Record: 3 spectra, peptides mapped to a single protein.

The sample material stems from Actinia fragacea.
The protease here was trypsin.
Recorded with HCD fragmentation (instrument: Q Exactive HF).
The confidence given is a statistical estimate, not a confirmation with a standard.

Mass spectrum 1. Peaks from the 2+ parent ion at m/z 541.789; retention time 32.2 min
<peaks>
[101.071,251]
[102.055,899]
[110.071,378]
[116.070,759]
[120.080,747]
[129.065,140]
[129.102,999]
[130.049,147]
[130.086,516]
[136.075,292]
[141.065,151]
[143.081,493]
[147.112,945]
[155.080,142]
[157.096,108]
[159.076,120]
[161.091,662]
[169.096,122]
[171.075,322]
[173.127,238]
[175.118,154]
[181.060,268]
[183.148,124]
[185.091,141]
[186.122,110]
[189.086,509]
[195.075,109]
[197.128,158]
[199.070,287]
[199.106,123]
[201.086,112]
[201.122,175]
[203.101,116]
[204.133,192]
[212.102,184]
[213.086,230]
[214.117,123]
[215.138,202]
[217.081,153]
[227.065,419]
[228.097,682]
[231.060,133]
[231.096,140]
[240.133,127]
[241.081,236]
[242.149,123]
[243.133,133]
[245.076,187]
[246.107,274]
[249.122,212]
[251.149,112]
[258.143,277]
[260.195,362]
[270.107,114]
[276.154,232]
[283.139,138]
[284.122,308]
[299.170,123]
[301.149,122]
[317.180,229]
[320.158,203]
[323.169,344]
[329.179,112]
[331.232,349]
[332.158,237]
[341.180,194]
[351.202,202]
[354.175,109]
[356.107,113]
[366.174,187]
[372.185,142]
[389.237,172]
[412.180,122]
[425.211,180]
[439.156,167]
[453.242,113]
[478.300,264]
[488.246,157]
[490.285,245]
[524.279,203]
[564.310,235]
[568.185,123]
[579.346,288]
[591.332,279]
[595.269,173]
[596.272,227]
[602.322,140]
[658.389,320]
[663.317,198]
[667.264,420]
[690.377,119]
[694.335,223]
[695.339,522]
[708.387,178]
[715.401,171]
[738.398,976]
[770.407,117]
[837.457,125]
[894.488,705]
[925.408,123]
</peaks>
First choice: STGVFTTIEK (confidence 0.99)
Fragment matches: 102.055 -> immonium E, 120.080 -> immonium F, 129.102 -> y1-H2O, 130.086 -> y1-NH3, 147.112 -> y1, 161.091 -> a2, 171.075 -> b2-H2O, 189.086 -> b2, 228.097 -> b3-H2O, 246.107 -> b3, 258.143 -> y2-H2O, 276.154 -> y2, 389.237 -> y3, 490.285 -> y4, 591.332 -> y5, 694.335 -> b7, 738.398 -> y6, 894.488 -> y8

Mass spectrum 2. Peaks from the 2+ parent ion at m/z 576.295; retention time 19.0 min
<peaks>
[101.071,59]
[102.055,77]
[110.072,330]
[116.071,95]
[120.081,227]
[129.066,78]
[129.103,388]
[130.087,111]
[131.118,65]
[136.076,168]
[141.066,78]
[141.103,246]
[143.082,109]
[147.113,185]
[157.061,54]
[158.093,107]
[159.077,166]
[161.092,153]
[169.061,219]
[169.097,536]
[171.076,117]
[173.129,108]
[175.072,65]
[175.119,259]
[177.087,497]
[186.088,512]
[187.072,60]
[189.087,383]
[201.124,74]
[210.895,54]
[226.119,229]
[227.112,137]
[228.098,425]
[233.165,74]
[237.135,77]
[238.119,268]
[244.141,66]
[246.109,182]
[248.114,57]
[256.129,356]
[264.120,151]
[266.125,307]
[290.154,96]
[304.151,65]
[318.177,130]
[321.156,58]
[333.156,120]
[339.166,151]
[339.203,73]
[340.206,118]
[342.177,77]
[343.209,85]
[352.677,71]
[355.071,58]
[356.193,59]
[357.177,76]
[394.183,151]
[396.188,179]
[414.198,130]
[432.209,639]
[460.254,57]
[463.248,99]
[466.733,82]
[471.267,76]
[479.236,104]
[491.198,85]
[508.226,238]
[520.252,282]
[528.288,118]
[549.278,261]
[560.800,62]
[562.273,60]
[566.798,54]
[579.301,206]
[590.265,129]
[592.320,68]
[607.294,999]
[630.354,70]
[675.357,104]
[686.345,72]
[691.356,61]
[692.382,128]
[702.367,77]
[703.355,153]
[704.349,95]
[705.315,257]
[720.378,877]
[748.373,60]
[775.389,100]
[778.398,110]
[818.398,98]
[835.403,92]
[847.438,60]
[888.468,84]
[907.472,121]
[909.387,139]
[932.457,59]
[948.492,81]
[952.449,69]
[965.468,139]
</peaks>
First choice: GAHQNVIPASTG (confidence 0.99)
Fragment matches: 101.071 -> a2, 110.072 -> immonium H, 129.066 -> b2, 159.077 -> y2-H2O, 177.087 -> y2, 238.119 -> internal PAS-H2O, 246.109 -> y3-H2O, 248.114 -> b3-H2O, 256.129 -> internal PAS, 264.120 -> y3, 266.125 -> b3, 304.151 -> b6++, 342.177 -> internal QNV, 357.177 -> internal PAST, 394.183 -> b4, 414.198 -> y5-H2O, 432.209 -> y5, 479.236 -> internal HQNV, 491.198 -> b5-NH3, 508.226 -> b5, 579.301 -> a6, 590.265 -> b6-NH3, 607.294 -> b6, 692.382 -> a7, 702.367 -> b7-H2O, 703.355 -> b7-NH3, 720.378 -> b7, 888.468 -> b9

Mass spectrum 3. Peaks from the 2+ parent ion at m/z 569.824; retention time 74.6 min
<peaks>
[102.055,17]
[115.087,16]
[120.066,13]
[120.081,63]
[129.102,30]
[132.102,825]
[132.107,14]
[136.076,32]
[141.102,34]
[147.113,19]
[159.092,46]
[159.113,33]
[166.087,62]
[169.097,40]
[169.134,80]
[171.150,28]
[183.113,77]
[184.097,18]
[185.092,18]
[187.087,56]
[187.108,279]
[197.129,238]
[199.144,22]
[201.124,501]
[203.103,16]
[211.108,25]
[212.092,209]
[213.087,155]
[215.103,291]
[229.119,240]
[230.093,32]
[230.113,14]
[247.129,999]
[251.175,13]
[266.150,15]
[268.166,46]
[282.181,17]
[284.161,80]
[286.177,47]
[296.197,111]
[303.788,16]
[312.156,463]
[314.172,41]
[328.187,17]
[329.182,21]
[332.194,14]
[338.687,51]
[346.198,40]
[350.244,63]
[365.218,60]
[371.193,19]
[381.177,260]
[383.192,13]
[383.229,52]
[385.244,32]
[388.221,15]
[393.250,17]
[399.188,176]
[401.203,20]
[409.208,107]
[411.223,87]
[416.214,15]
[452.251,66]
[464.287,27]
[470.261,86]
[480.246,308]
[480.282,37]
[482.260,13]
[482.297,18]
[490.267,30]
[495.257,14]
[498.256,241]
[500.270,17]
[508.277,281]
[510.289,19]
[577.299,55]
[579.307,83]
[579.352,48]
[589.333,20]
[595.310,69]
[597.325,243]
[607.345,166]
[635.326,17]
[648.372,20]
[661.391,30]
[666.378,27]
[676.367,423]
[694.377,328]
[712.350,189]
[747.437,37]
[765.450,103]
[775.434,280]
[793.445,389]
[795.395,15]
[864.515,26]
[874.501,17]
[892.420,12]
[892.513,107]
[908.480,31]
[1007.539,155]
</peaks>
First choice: VPVPDVSVVDL (confidence 0.99)
Fragment matches: 132.102 -> y1, 159.113 -> internal VS-CO, 169.097 -> internal VS-H2O, 169.134 -> a2, 171.150 -> internal VV-CO, 185.092 -> internal PD-CO, 187.108 -> internal VS, 197.129 -> b2, 199.144 -> internal VV, 213.087 -> internal PD, 215.103 -> internal DV, 229.119 -> y2-H2O, 247.129 -> y2, 268.166 -> internal VSV-H2O, 286.177 -> internal VSV, 296.197 -> b3, 312.156 -> internal VPD, 314.172 -> internal VVD, 328.187 -> y3-H2O, 346.198 -> y3, 385.244 -> internal VSVV, 393.250 -> b4, 399.188 -> internal PDVS, 401.203 -> internal DVSV, 409.208 -> internal PVPD, 411.223 -> internal VPDV, 480.282 -> a5, 490.267 -> b5-H2O, 498.256 -> internal PDVSV, 508.277 -> b5, 579.352 -> a6, 589.333 -> b6-H2O, 595.310 -> internal PVPDVS, 597.325 -> internal PDVSVV, 607.345 -> b6, 676.367 -> b7-H2O, 694.377 -> b7, 765.450 -> a8, 775.434 -> b8-H2O, 793.445 -> b8, 864.515 -> a9, 874.501 -> b9-H2O, 892.513 -> b9, 1007.539 -> b10

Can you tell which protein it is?
Glyceraldehyde-3-phosphate dehydrogenase (LOC116300146, A0A6P8I9T7, Actinia tenebrosa).

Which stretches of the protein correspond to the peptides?
STGVFTTIEK (97-106), GAHQNVIPASTG (200-211), VPVPDVSVVDL (234-244).

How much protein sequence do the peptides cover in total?
In residues: 33 of 335, or 10%.